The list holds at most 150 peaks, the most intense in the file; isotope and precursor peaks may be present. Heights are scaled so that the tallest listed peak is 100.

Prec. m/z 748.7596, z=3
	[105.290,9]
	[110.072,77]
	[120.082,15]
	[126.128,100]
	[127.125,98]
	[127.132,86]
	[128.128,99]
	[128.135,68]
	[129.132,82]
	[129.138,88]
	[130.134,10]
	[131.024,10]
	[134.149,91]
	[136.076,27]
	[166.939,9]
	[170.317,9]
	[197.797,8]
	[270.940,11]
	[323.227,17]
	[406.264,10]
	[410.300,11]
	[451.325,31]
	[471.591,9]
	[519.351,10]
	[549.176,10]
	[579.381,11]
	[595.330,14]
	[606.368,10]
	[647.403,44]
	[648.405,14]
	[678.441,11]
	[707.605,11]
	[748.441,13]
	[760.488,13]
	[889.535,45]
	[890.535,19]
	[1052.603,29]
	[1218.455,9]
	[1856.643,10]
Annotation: y1 +K(+304.21) (451.325), y2 +Q (579.381), y3 +V (678.441), b1 +(+304.21)-T (406.264), b2 +L (519.351), b3 +Q (647.403), b4 +I (760.488), b5 +E (889.535), b6 +Y (1052.603), b7++ +H (595.330), H immonium (110.072), F immonium (120.082), Y immonium (136.076), tag reporter (126.128), tag reporter (127.125), tag reporter (127.132), tag reporter (128.128), tag reporter (128.135), tag reporter (129.132), tag reporter (129.138), tag reporter (130.134), tag reporter (134.149), b3 isotope (648.405), b5 isotope (890.535)
Candidates, best first:
1. (+304.21)-TLQIEYHFETVQK(+304.21) (prob. 0.99)
Modified residues: a TMTpro tag on the N-terminus and a TMTpro tag on K13
Theoretical neutral mass: 2243.2447 Da
Cleavages seen: 10 of 12
From protein: Copine-1 (Cpne1, Q8C166)
Location: 60-72
Neutral mass: 2243.257 Da

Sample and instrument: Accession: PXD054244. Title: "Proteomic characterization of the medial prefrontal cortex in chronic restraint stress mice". Sample source (organism): Mus musculus. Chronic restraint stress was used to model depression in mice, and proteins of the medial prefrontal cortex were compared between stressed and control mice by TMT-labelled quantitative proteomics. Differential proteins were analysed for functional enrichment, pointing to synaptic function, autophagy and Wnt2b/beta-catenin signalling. Sample details: material: medial prefrontal cortex. The protein sample was treated with trypsin for digestion. Spectra were acquired on Orbitrap Fusion Lumos.